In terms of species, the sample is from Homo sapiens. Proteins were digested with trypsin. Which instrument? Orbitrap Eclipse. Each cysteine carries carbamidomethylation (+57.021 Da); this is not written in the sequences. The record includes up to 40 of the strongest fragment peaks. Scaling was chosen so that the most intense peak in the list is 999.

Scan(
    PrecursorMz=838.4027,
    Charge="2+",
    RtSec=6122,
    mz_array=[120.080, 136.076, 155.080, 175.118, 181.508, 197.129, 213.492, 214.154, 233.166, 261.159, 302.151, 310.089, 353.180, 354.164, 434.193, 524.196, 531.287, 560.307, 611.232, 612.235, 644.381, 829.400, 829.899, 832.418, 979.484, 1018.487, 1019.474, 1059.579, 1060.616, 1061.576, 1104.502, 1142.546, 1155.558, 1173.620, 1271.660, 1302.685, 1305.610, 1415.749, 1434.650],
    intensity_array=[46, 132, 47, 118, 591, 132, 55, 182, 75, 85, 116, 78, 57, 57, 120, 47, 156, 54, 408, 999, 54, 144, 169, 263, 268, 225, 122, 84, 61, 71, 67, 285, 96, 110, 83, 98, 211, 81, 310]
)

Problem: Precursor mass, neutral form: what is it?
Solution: That works out to 1674.791 Da: (m/z − 1.00728) × 2.

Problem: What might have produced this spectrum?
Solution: QIEYYFSVDNLER (prob. 0.99)

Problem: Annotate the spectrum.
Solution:
120.080	imm. F
136.076	imm. Y
175.118	y(1)
214.154	a(2)
353.180	b(3)-18
354.164	b(3)-17
531.287	y(4)
829.400	precursor-18(2+)
829.899	precursor-18(2+) 13C
832.418	y(7)
979.484	y(8)
1142.546	y(9)
1305.610	y(10)
1434.650	y(11)